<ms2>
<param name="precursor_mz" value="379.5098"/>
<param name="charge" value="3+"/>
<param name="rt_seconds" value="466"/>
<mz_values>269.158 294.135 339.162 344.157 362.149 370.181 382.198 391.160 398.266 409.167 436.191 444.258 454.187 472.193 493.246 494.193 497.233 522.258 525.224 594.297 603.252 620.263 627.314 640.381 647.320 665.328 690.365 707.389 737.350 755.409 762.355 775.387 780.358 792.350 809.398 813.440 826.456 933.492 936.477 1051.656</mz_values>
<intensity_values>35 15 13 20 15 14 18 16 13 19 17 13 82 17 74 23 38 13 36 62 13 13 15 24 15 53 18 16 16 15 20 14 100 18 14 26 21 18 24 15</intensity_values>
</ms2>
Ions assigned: 269.16 y2+ +HL | 493.25 y4+ +SH | 594.30 y5+ +T | 665.33 y6+ +A | 780.36 y7+ +D | 472.19 b4+ | 647.32 y6-H2O+ | 762.36 y7-H2O+ | 339.16 b3-H2O+ | 454.19 b4-H2O+ | 525.22 b5-H2O+ | 362.15 int. SHH
Putative peptide: QEVDATSHHL
Est. probability: 99%
Competing matches: n/a
Formula: C47H73N15O18; Intensity explained: 51%; Cleavages seen: 5 of 9; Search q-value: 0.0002; Source protein: A disintegrin and metalloproteinase with thrombospondin motifs 2 (ADAMTS2, O95450)

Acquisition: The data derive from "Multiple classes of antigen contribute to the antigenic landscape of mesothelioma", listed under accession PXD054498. Sample origin: Homo sapiens. Recorded for this sample: material: pleural effusion cells; clinical group: epithelioid malignant pleural mesothelioma; extract: HLA class I peptides (W6/32 immunoprecipitation). Digestion: none; peptides measured without protease treatment. Note that the instrument was Bruker Daltonics timsTOF series.